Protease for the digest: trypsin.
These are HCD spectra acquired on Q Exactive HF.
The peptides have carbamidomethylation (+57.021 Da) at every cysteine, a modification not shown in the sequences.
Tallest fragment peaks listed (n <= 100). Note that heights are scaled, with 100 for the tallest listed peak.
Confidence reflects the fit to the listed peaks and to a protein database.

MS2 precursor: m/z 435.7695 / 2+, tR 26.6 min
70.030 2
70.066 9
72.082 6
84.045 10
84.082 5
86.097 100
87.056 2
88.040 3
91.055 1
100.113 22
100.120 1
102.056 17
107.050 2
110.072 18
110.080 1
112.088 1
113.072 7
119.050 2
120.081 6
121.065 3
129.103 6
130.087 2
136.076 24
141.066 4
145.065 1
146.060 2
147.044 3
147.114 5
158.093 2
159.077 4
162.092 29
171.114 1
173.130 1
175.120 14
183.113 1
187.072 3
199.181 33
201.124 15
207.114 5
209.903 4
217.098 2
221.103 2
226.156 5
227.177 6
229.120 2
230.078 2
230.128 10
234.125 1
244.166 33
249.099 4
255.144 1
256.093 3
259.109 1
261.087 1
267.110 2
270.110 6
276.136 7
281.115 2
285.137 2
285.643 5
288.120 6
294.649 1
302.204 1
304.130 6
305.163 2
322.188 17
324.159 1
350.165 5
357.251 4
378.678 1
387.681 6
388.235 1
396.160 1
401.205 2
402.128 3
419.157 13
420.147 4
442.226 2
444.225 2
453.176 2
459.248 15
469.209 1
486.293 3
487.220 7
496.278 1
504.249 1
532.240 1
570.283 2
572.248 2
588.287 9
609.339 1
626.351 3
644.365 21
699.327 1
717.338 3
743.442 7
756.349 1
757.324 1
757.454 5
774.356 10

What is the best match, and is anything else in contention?
LLGTELPK (99%)

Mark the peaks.
70.066	imm(P)
84.045	imm(E-H2O)
84.082	imm(K-NH3)
86.097	imm(L/I)
102.056	imm(E)
129.103	y1-H2O
130.087	y1-NH3
147.114	y1
199.181	a2
226.156	y2-H2O
227.177	b2
244.166	y2
270.110	int. GTE-H2O
288.120	int. GTE
357.251	y3
401.205	int. LGTE
486.293	y4
496.278	b5-H2O
626.351	y6-H2O
644.365	y6
757.454	y7

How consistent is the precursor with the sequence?
Calculation gives m/z 435.7684, hence an error of +2.6 ppm.

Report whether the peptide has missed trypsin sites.
No site was missed.